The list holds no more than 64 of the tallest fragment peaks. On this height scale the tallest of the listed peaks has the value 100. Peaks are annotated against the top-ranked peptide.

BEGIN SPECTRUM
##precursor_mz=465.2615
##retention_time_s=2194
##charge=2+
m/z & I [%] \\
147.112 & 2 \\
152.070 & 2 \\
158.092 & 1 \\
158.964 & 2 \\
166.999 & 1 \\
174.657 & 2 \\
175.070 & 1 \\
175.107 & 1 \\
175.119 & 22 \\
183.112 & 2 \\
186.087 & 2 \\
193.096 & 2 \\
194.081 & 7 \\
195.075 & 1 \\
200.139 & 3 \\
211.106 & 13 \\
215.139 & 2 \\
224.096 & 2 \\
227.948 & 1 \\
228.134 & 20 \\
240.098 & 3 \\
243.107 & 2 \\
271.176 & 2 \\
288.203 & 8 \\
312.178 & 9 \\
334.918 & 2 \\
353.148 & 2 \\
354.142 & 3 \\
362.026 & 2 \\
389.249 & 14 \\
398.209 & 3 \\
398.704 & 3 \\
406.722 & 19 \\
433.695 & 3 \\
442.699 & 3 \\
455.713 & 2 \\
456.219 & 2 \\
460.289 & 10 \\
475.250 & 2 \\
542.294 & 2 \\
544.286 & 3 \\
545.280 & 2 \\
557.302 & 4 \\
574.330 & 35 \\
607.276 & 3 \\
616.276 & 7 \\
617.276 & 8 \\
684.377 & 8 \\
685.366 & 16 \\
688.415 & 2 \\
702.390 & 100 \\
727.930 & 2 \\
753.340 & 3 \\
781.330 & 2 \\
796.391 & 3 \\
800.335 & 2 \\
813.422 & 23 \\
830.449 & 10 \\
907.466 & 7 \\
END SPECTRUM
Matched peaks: 175.12 (y1 +R), 288.20 (y2 +L), 389.25 (y3 +T), 460.29 (y4 +A), 574.33 (y5 +N), 702.39 (y6 +Q), 830.45 (y7 +Q), 228.13 (b2 +VQ), 158.09 (y1-NH3), 271.18 (y2-NH3), 557.30 (y5-NH3), 684.38 (y6-H2O), 685.37 (y6-NH3), 813.42 (y7-NH3), 406.72 (y7-H2O²⁺), 211.11 (b2-NH3), 200.14 (a2), 186.09 (internal NA), 215.14 (internal TL), 243.11 (internal QN)
Rank 1: VQQNATLR (prob. 0.99)
Modified residues: none
Monoisotopic mass: 928.5090 Da
Precursor error: -0.6 ppm
Backbone bonds with an ion: 7 of 7
Order taken from the database: none

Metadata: Sample details: organism: Bdellovibrio bacteriovorus; material: cells; extract: whole cell extract; method: Q Exactive, HCD, 120 min gradient. Digestion: trypsin. Spectra were acquired by HCD fragmentation.